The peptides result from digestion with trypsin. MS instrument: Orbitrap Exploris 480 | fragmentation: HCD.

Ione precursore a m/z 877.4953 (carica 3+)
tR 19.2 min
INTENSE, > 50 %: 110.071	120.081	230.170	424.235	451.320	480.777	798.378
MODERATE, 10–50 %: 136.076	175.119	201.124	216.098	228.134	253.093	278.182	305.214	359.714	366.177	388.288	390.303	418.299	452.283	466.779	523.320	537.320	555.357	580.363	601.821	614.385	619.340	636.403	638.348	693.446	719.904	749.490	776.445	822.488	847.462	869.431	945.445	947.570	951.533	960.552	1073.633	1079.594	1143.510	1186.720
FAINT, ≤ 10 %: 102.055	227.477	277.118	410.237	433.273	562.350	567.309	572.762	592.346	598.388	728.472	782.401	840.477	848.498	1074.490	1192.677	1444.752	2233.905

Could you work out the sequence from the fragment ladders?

The precursor m/z of 877.4953 at charge 3+ translates to a neutral mass of 2629.464 Da.

In the y series, reading runs from the C-terminus and begins at water plus a proton (19.018):
y1 451.320: +432.302 = K(+304.21)
y2 580.363: +129.043 = E
y3 693.446: +113.083 = L/I
y4 822.488: +129.042 = E
y5 951.533: +129.045 = E
y6 1079.594: +128.061 = Q
y7 1192.677: +113.083 = L/I
y9 1444.752: +252.075 = tentatively D + H, order unknown
What is left from the last y ion to MH+: 1185.72 = a stretch of undetermined residues

b ions: N-terminus first, starting mass one proton (1.007):
b1 418.299: +417.292 = L/I with the terminal +304.21
b2 555.357: +137.058 = H
b4 847.462: +292.105 = tentatively E + Y, order unknown
b5 960.552: +113.090 = L/I
b6 1073.633: +113.081 = L/I
b7 1186.720: +113.087 = L/I

Result: [+304.2071]-LH(292.105 Da)LLL(252.075 Da)LQEELEK[+304.2071], incomplete where a mass is shown. Any L could be I.

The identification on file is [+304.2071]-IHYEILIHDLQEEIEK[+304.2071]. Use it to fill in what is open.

292.105: YE, 292.106 by calculation
252.075: HD, 252.086 by calculation
Whole peptide: calculated 2629.461 Da, measured 2629.464.

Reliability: 0.99
Identified fragments: 451.320 [y1], 580.363 [y2], 693.446 [y3], 822.488 [y4], 951.533 [y5], 1079.594 [y6], 1192.677 [y7], 1444.752 [y9], 418.299 [b1], 555.357 [b2], 278.182 [b2^2], 359.714 [b3^2], 847.462 [b4], 424.235 [b4^2], 960.552 [b5], 480.777 [b5^2], 1073.633 [b6], 537.320 [b6^2], 1186.720 [b7], 719.904 [b9^2], 776.445 [b10^2], 840.477 [b11^2], 562.350 [y2-H2O], 390.303 [a1], 253.093 [int HD], 366.177 [int IHD], 102.055 [E immonium], 110.071 [H immonium], 136.076 [Y immonium], 305.214 [intact tag]